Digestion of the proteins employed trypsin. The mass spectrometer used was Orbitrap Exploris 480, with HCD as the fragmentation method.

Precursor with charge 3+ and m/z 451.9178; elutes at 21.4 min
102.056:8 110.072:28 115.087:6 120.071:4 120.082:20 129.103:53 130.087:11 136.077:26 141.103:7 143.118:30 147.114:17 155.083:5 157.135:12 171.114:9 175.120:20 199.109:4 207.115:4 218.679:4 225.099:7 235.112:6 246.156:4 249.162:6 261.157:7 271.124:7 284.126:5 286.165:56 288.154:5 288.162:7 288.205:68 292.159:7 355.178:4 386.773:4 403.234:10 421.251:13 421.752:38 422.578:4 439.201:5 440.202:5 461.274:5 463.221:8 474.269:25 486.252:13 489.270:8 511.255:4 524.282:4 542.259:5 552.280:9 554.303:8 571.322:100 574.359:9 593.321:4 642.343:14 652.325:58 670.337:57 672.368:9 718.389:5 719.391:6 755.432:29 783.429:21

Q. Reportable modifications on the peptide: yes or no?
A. No, nothing to report.

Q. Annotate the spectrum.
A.
175.120: y1
288.205: y2
403.234: y3
474.269: y4
571.322: y5
286.165: y5(2+)
486.252: b4
292.159: b5(2+)
670.337: b6
783.429: b7
271.124: b2-17
652.325: b6-18
642.343: a6
755.432: a7
171.114: int. PT-28
199.109: int. PT
284.126: int. PAD

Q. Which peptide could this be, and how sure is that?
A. MRPTPSLPADIR, very strong

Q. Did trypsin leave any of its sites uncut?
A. No, none.

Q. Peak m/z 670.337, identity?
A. m/z: 670.337 | Ion: b6 | Description: the first 6 residues (MRPTPS), charge 1+

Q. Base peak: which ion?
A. At m/z 571.322: y5, corresponding to the last 5 residues (PADIR), charge 1+.